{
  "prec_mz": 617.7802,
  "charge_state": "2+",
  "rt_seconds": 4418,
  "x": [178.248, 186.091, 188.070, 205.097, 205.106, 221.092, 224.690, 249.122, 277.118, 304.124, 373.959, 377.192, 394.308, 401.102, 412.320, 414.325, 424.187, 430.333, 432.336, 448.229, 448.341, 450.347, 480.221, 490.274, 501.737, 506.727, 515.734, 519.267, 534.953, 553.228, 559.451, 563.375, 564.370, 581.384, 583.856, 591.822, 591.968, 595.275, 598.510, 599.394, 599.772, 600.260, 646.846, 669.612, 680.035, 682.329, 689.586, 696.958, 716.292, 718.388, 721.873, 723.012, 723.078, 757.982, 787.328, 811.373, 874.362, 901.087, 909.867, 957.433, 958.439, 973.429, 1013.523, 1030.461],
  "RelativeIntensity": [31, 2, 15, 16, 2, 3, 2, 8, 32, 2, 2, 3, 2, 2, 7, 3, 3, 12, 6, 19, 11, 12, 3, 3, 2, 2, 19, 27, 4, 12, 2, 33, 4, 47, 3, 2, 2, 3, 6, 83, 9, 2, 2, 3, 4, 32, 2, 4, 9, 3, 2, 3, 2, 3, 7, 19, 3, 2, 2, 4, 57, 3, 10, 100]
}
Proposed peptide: FEFEYASRW (prob. 99%)
Theoretical neutral mass: 1233.5455 Da
Precursor error: +0.3 ppm
Matched intensity: 49%
Cleavages seen: 7 of 8
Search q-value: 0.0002
Organism: Homo sapiens
Residues whose order the peaks leave open: F1-E2
Annotation:
205.097 → y1
249.122 → a2
277.118 → b2
424.187 → b3
448.229 → y3
506.727 → b8-H2O 2+
515.734 → b8 2+
519.267 → y4
553.228 → b4
682.329 → y5
716.292 → b5
787.328 → b6
811.373 → y6
874.362 → b7
958.439 → y7
1030.461 → b8

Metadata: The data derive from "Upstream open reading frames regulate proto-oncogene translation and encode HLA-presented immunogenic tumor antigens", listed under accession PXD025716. The sample was sourced from Homo sapiens. The sample: material: CD34-enriched hematopoietic progenitor cells from mobilized blood; clinical group: benign (no hematological malignancy); extract: HLA class I peptides (W6/32 immunoaffinity); method: nano-LC-MS/MS, Orbitrap Fusion Lumos, CID, positive. Digestion protocol: none (no protease). Fragmentation type: CID.